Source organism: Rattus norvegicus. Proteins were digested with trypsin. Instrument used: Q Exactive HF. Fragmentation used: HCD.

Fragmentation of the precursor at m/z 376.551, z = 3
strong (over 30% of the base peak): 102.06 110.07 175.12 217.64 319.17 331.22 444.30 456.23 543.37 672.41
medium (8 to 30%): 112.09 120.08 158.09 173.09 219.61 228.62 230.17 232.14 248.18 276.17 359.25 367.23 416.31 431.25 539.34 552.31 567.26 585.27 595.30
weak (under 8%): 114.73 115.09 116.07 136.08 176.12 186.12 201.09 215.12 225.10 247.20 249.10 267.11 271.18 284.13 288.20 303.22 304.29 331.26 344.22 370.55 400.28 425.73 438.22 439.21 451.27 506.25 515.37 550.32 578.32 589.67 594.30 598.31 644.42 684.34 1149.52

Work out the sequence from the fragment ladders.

The precursor ion at m/z 376.551 carries charge 3+, so its neutral mass is 1126.631 Da.

Reading the y ions from the C-terminus, with water plus a proton (19.018) as the start:
y1 175.12: +156.10 = R
y2 232.14: +57.02 = G
y3 319.17: +87.03 = S
y4 456.23: +137.06 = H
y5 585.27: +129.04 = E
y6 684.34: +99.07 = V
Gap from the last y ion to MH+: 443.30 = a gap consistent with L/I + T, after taking off the terminal +229.16

b series, N-terminal residue first, counted from a proton (1.007):
b1 331.22: +330.21 = T with the terminal +229.16
b2 444.30: +113.08 = L/I
b3 543.37: +99.07 = V
b4 672.41: +129.04 = E

It matches [TMT6plex]-TLVEHSGR, which is 1126.630 Da by calculation. The masses do not tell L from I, so that choice is not read from the ladders.

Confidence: high, 99%
Peak identities: 175.12 is y1, 232.14 is y2, 319.17 is y3, 456.23 is y4, 228.62 is y4^2+, 585.27 is y5, 684.34 is y6, 331.22 is b1, 444.30 is b2, 543.37 is b3, 672.41 is b4, 158.09 is y1-NH3, 215.12 is y2-NH3, 438.22 is y4-H2O, 439.21 is y4-NH3, 219.61 is y4-H2O^2+, 567.26 is y5-H2O, 284.13 is y5-H2O^2+, 303.22 is a1, 416.31 is a2, 515.37 is a3, 644.42 is a4, 370.55 is prec-H2O^3+, 225.10 is HS internal, 249.10 is EH-H2O internal, 267.11 is EH internal, 102.06 is imm(E), 110.07 is imm(H), 112.09 is imm(R-NH3), 230.17 is whole tag, 176.12 is y1 isotope